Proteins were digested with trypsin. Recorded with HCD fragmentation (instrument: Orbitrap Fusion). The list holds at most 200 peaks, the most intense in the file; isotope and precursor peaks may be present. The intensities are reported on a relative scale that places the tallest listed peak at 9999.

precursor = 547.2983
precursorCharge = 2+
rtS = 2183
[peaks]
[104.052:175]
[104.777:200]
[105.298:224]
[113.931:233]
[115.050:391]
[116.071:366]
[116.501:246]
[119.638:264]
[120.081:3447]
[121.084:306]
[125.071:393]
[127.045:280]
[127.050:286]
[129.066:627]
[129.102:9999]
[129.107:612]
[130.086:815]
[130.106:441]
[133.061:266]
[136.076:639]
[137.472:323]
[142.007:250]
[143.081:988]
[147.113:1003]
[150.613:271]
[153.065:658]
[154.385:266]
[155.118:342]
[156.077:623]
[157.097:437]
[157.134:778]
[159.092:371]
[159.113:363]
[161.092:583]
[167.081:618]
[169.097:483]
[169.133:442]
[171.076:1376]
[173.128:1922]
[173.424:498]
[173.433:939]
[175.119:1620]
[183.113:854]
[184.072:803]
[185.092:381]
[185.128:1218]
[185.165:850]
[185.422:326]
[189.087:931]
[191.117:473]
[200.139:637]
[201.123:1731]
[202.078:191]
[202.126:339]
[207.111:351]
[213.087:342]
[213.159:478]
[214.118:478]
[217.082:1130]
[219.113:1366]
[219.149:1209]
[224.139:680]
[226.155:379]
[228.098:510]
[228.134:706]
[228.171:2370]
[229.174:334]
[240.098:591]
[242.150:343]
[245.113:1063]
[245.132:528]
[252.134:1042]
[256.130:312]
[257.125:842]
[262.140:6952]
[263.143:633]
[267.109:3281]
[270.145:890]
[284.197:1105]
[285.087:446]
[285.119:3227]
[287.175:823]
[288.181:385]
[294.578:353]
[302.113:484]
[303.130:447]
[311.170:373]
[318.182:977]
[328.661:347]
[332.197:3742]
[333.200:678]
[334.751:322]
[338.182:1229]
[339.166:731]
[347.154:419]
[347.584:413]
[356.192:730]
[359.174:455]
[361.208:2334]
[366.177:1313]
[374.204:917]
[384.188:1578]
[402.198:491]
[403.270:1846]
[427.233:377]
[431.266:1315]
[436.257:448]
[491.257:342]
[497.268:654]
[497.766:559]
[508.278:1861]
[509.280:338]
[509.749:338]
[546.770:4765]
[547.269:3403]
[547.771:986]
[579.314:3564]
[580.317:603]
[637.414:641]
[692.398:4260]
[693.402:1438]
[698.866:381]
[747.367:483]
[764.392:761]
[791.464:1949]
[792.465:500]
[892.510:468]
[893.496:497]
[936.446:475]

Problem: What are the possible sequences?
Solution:
#1 GGSTVIAFVKD [99%]

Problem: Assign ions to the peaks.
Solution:
m/z 115.05: b2
m/z 120.08: imm F
m/z 121.08: imm F isotope
m/z 184.07: b3-H2O
m/z 245.11: y2-NH3
m/z 262.14: y2
m/z 263.14: y2 isotope
m/z 284.20: VIA internal
m/z 285.12: b4-H2O
m/z 303.13: b4
m/z 318.18: AFV internal
m/z 332.20: IAF internal
m/z 333.20: IAF internal isotope
m/z 361.21: y3
m/z 374.20: a5
m/z 384.19: b5-H2O
m/z 402.20: b5
m/z 431.27: VIAF internal
m/z 497.27: b6-H2O
m/z 508.28: y4
m/z 509.28: y4 isotope
m/z 579.31: y5
m/z 580.32: y5 isotope
m/z 692.40: y6
m/z 693.40: y6 isotope
m/z 791.46: y7
m/z 792.47: y7 isotope
m/z 892.51: y8

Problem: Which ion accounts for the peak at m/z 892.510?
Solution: That's y8 at m/z 892.510, in other words the last 8 residues (TVIAFVKD), charge 1+.

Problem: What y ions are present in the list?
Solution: y2, y3, y4, y5, y6, y7 and y8.